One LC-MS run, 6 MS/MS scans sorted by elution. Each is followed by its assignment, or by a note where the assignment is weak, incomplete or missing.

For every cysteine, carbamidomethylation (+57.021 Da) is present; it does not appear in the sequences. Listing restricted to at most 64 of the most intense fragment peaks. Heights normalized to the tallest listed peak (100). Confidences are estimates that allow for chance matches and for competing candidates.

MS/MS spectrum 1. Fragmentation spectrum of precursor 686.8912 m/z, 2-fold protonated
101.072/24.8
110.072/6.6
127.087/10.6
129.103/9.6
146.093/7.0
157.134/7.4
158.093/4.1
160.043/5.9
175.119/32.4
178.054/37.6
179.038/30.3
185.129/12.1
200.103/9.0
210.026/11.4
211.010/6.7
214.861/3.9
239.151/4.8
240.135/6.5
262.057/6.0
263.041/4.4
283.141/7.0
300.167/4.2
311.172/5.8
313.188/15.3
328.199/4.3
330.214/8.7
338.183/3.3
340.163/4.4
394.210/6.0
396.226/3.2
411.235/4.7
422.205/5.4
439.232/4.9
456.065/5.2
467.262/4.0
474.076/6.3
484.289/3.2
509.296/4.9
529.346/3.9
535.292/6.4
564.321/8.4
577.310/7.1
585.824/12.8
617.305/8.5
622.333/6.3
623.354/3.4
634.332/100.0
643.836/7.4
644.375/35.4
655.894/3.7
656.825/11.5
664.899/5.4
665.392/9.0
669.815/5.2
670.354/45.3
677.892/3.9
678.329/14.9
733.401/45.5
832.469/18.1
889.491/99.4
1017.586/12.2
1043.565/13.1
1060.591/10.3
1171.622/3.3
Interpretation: IAQK[Carbamyl]GVVPAQYR (fairly confident)
Mods: carbamylation on K4 | Error: +4.1 ppm | Bond coverage: 8 of 11 | Protein's organism: Candidatus Nitrospira
Assignments: 634.332 y(5) | 889.491 y(8) | 733.401 y(6) | 175.119 y(1) | 101.072 immonium Q | 832.469 y(7) | 313.188 b(3) | 1043.565 y(9)-NH3 | 1017.586 b(10)-H2O | 185.129 b(2) | 1060.591 y(9) | 200.103 AQ internal | 617.305 y(5)-NH3 | 157.134 a(2) | 509.296 b(10)-H2O²⁺ | 328.199 K[Carbamyl]GV internal | 300.167 QK[Carbamyl] internal | 158.093 y(1)-NH3 | 467.262 b(4)-NH3 | 623.354 b(6)-NH3 | 338.183 y(2) | 1171.622 y(10)-NH3 | 484.289 b(4) | 396.226 VPAQ internal

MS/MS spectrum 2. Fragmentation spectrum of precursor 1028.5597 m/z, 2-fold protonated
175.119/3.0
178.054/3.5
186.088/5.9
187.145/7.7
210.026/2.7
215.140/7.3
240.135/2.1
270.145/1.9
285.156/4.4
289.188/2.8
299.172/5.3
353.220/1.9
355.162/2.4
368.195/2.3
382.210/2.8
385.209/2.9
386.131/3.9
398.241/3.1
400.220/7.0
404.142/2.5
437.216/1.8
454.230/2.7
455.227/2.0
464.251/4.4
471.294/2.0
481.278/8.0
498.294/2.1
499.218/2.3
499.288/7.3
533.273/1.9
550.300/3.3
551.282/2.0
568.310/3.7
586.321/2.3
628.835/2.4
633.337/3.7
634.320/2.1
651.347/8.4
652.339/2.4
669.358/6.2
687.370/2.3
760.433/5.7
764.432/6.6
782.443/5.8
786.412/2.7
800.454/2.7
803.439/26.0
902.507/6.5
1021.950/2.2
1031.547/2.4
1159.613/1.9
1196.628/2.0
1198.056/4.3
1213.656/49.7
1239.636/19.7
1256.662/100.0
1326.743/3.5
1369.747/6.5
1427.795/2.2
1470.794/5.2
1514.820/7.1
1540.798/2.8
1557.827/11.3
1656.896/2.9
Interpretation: TIGQVSTIPQEVPATSK[Carbamyl]TR (fairly confident)
Mods: carbamylation on K17 | Error: +4.3 ppm | Bond coverage: 11 of 18 | Protein's organism: Candidatus Nitrospira
Assignments: 1256.662 y(11) | 803.439 y(7) | 1239.636 y(11)-NH3 | 1557.827 y(14) | 481.278 b(5)-H2O | 187.145 a(2) | 499.288 b(5) | 215.140 b(2) | 400.220 b(4) | 1369.747 y(12) | 902.507 y(8) | 669.358 b(7)-H2O | 186.088 GQ internal | 782.443 b(8)-H2O | 299.172 IGQ internal | 1470.794 y(13) | 285.156 GQV internal | 568.310 b(6)-H2O | 398.241 IGQV internal | 175.119 y(1) | 1656.896 y(15) | 382.210 b(4)-H2O | 1540.798 y(14)-NH3 | 800.454 b(8) | 786.412 y(7)-NH3 | 454.230 PQEV internal | 1031.547 y(9) | 628.835 y(11)²⁺ | 355.162 PQE internal | 586.321 b(6) | 687.370 b(7) | 471.294 a(5) | 551.282 PQEVP internal | 270.145 PAT internal | 1159.613 y(10)

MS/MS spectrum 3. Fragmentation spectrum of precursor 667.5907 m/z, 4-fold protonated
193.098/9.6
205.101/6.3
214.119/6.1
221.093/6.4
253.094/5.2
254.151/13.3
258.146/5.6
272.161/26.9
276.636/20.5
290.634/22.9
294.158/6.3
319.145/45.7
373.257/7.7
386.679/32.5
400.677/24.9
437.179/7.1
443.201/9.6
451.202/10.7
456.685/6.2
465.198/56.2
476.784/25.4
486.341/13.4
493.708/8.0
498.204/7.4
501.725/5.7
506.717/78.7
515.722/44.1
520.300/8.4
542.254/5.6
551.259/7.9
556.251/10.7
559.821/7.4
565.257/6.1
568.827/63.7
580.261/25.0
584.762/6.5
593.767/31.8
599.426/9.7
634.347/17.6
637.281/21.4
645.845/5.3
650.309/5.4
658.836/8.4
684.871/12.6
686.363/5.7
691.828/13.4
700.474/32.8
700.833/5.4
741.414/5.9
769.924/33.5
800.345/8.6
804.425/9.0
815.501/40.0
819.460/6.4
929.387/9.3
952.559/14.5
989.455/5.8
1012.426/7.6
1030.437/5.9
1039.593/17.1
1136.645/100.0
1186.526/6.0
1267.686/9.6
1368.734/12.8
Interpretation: [Carbamyl]-DRQHGYETVGITMPSHDTIIVVR (leaning)
Assignments: 1136.645 y(10) | 506.717 b(8)-H2O²⁺ | 568.827 y(10)²⁺ | 465.198 b(7)²⁺ | 319.145 b(5)²⁺ | 515.722 b(8)²⁺ | 815.501 y(7) | 769.924 y(14)²⁺ | 700.474 y(6) | 593.767 b(10)²⁺ | 272.161 GIT internal | 476.784 y(8)²⁺ | 580.261 b(4) | 400.677 b(6)²⁺ | 290.634 b(4)²⁺ | 637.281 b(5) | 634.347 y(11)²⁺ | 1039.593 y(9) | 952.559 y(8) | 486.341 y(4) | 691.828 b(12)-H2O²⁺ | 254.151 GIT-H2O internal | 1368.734 y(12) | 684.871 y(12)²⁺ | 556.251 b(9)-H2O²⁺ | 599.426 y(5) | 193.098 GY-CO internal | 1267.686 y(11) | 443.201 b(3) | 929.387 b(7) | 800.345 b(6) | 520.300 y(9)²⁺ | 373.257 y(3) | 1012.426 b(8)-H2O | 559.821 y(10)-H2O²⁺ | 437.179 PSHD internal | 584.762 b(10)-H2O²⁺ | 819.460 y(15)²⁺ | 221.093 GY internal | 456.685 b(7)-NH3²⁺ | 565.257 b(9)²⁺ | 1186.526 b(10) | 1030.437 b(8) | 741.414 y(13)²⁺ | 258.146 TVG internal | 700.833 b(12)²⁺ | 650.309 b(11)²⁺ | 253.094 HD internal

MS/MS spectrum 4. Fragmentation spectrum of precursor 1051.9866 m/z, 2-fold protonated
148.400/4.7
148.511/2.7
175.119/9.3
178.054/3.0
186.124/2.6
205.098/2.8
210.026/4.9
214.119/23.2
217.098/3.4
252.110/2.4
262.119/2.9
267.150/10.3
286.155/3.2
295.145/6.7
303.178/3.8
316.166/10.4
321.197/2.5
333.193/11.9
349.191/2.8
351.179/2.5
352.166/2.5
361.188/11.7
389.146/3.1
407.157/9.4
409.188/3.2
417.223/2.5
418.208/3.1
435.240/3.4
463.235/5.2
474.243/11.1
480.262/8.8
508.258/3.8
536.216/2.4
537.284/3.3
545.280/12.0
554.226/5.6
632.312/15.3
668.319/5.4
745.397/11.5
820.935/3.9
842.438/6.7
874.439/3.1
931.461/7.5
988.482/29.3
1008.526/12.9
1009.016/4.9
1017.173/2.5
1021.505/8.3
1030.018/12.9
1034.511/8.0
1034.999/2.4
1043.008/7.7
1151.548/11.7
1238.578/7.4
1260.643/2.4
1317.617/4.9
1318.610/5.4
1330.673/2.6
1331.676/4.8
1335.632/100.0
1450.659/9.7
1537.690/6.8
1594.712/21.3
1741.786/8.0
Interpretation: GGVFFGSDPSYGGELSAGNQR picked at isotope +1 (confident)
Mods: none | Bond coverage: 18 of 20 | Protein's organism: Candidatus Nitrospira
Assignments: 1335.632 y(13) | 988.482 y(10) | 214.119 b(3) | 1594.712 y(16) | 632.312 y(6) | 545.280 y(5) | 333.193 a(4) | 361.188 b(4) | 1151.548 y(11) | 745.397 y(7) | 474.243 y(4) | 267.150 FF-CO internal | 1450.659 y(14) | 407.157 FGSD internal | 175.119 y(1) | 480.262 a(5) | 1741.786 y(17) | 931.461 y(9) | 1238.578 y(12) | 1537.690 y(15) | 295.145 FF internal | 1318.610 y(13)-NH3 | 668.319 y(13)²⁺ | 1317.617 y(13)-H2O | 303.178 y(2) | 508.258 b(5) | 286.155 y(2)-NH3 | 874.439 y(8) | 205.098 FG internal | 186.124 a(3) | 352.166 FFG internal | 417.223 y(3)

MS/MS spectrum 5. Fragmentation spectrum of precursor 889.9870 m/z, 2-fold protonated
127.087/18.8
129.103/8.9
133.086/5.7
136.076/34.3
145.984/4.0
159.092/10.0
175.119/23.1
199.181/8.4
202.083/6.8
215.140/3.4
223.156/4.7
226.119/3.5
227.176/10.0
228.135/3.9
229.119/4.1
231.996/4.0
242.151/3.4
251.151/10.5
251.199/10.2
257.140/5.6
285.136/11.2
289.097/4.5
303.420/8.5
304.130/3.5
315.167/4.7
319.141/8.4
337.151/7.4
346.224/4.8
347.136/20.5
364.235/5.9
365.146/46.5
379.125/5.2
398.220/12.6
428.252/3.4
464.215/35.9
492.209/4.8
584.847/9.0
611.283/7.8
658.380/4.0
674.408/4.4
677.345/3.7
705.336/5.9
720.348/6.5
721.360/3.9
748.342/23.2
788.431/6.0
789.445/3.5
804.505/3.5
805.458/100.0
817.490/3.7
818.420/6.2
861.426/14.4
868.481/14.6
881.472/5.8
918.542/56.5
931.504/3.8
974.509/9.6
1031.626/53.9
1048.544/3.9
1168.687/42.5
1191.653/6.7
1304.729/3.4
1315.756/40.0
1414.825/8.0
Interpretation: [Carbamyl]-GTYVFHLIPSGILYR (fairly confident)
Mods: carbamylation on the N-terminus | Error: +4.4 ppm | Bond coverage: 8 of 14 | Protein's organism: Candidatus Nitrospira
Assignments: 805.458 y(7) | 918.542 y(8) | 1031.626 y(9) | 365.146 b(3) | 1168.687 y(10) | 1315.756 y(11) | 464.215 b(4) | 136.076 immonium Y | 748.342 b(6) | 175.119 y(1) | 347.136 b(3)-H2O | 861.426 b(7) | 398.220 FHL internal | 285.136 FH internal | 251.151 HL internal | 227.176 LI internal | 974.509 b(8) | 584.847 y(10)²⁺ | 199.181 LI-CO internal | 1414.825 y(12) | 611.283 b(5) | 337.151 a(3) | 202.083 b(2) | 720.348 a(6) | 788.431 y(7)-NH3 | 364.235 HLI internal | 881.472 p-NH3²⁺ | 257.140 FH-CO internal | 223.156 HL-CO internal | 658.380 y(11)²⁺ | 789.445 y(13)²⁺

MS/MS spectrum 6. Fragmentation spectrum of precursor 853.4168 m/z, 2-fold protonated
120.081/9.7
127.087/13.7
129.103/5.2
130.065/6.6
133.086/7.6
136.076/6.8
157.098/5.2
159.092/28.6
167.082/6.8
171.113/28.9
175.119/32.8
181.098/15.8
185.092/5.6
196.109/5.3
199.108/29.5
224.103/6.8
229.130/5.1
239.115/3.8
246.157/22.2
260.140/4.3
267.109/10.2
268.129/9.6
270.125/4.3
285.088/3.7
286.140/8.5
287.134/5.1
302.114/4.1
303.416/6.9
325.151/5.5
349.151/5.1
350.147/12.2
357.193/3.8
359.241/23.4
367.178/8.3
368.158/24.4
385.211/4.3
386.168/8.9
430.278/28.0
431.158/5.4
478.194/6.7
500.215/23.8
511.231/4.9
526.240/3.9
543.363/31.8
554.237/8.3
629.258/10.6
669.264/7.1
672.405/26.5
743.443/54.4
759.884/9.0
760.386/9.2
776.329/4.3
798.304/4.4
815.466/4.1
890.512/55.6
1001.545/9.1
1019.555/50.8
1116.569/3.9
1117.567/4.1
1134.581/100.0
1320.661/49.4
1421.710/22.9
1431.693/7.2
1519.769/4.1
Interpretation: [Carbamyl]-GSPTWDEFAELALAR (fairly confident)
Mods: carbamylation on the N-terminus | Error: +4.9 ppm | Bond coverage: 13 of 14 | Protein's organism: Candidatus Nitrospira
Assignments: 1134.581 y(10) | 890.512 y(8) | 743.443 y(7) | 1019.555 y(9) | 1320.661 y(11) | 175.119 y(1) | 543.363 y(5) | 199.108 PT internal | 171.113 PT-CO internal | 159.092 immonium W | 430.278 y(4) | 672.405 y(6) | 368.158 b(4)-H2O | 500.215 PTWD internal | 359.241 y(3) | 1421.710 y(12) | 246.157 y(2) | 181.098 PT-H2O internal | 629.258 PTWDE internal | 267.109 b(3)-H2O | 120.081 immonium F | 268.129 SPT-H2O internal | 760.386 y(13)²⁺ M+1 | 1001.545 y(9)-H2O | 759.884 y(13)²⁺ | 386.168 b(4) | 286.140 SPT internal | 554.237 b(5)-H2O | 669.264 b(6)-H2O | 167.082 SP-H2O internal | 185.092 SP internal | 431.158 WDE internal | 157.098 SP-CO internal | 229.130 y(2)-NH3 | 798.304 b(7)-H2O | 776.329 PTWDEF internal | 385.211 AELA internal | 1117.567 y(10)-H2O M+1 | 302.114 WD internal | 1116.569 y(10)-H2O

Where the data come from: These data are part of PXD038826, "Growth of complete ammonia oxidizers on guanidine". The analysed material came from Candidatus Nitrospira inopinata. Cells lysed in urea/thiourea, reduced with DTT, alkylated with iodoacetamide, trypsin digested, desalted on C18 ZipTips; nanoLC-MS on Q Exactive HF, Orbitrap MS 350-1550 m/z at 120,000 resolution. Enzyme used for proteolysis: trypsin. Instrument: Q Exactive HF (fragmentation by HCD).